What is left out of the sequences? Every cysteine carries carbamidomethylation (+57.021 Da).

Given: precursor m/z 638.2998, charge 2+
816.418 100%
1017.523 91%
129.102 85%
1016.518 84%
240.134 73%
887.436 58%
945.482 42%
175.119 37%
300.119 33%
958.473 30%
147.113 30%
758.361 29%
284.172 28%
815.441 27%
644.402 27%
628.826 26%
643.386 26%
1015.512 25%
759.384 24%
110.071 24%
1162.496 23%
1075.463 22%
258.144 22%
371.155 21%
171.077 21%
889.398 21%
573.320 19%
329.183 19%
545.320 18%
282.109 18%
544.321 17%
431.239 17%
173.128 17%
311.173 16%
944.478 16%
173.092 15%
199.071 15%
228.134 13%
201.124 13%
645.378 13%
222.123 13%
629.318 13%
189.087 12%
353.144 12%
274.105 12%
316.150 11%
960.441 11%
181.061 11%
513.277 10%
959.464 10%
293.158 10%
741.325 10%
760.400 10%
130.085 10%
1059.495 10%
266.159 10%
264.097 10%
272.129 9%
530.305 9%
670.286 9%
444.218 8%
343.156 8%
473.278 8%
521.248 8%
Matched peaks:
m/z 147.11: y1
m/z 513.28: y5
m/z 758.36: y7
m/z 889.40: y8
m/z 960.44: y9
m/z 1075.46: y10
m/z 1162.50: y11
m/z 201.12: b2
m/z 316.15: b3
m/z 129.10: y1-18
m/z 130.09: y1-17
m/z 741.33: y7-17
m/z 173.13: a2
m/z 110.07: Imm-H
ID: ISDAMNMGHTAK
Confidence: 90%
Close rivals: ESTAAGNDVFHK, probability 5%
Modified residues: none; Molecular formula: C51H86N16O18S2; Monoisotopic mass: 1274.5747 Da; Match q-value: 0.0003; Protein match: Ubiquinone biosynthesis protein COQ9, mitochondrial (COQ9, Q2NL34); Species: Bos taurus; Neutral mass: 1274.585 Da; Residues whose order the peaks leave open: N6-M7, G8-A11
Probable second peptide in the scan: EKAEGDVAALNR (2+, m/z 636.83): y1 175.12, b2 258.14, b3 329.18, y5 544.32, y6 643.39, y8 815.44, y9 944.48, y10 1015.51

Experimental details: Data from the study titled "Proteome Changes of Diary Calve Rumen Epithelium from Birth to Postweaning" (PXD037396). Sample: Bos taurus. The study follows how the rumen epithelium of dairy calves changes in protein make-up from birth to after weaning. Male Holstein calves were sampled at day 0, 30, 60 and 90 of age, five per age. Their rumen epithelium was profiled by label-free shotgun proteomics. The enzyme used for digestion was trypsin. Note that the data were acquired on Q Exactive HF with HCD fragmentation.